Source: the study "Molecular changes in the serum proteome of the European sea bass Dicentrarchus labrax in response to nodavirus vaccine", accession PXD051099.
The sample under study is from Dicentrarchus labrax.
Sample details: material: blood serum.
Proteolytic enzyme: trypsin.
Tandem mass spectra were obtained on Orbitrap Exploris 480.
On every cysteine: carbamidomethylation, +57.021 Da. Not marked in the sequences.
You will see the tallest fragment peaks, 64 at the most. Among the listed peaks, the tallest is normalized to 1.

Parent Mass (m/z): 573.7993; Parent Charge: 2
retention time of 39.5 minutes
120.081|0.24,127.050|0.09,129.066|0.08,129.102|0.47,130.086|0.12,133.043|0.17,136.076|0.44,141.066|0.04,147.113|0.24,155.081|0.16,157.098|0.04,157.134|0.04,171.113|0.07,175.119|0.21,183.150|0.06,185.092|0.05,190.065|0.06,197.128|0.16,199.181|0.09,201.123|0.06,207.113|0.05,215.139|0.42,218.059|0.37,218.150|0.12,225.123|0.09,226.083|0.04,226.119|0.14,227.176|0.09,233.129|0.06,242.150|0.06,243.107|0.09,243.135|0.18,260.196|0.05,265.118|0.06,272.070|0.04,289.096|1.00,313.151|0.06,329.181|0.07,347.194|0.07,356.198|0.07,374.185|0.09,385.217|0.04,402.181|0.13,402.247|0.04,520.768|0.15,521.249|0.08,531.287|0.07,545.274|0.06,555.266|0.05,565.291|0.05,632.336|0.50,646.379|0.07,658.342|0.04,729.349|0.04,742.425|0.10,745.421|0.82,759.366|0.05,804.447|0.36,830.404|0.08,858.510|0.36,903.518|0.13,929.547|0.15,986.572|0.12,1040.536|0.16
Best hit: CGAIITENIR
ID confidence: secure
Modified residues: only the fixed ones | Chemical formula: C47H83N15O16S | Theoretical neutral mass: 1145.5863 Da | Precursor mass error: -2.0 ppm | Cleavages seen: 8 of 9 | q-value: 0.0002 | Observed mass: 1145.584 Da
Ions assigned:
- 175.119: y1 +R
- 402.247: y3 +NI
- 531.287: y4 +E
- 632.336: y5 +T
- 745.421: y6 +I
- 858.510: y7 +I
- 929.547: y8 +A
- 986.572: y9 +G
- 218.059: b2 +CG
- 289.096: b3 +A
- 402.181: b4 +I
- 385.217: y3-NH3
- 133.043: a1
- 190.065: a2
- 374.185: a4
- 565.291: prec-NH3^2+
- 129.066: internal-GA
- 197.128: internal-IT-H2O
- 199.181: internal-II-CO
- 215.139: internal-IT
- 227.176: internal-II
- 242.150: internal-GAI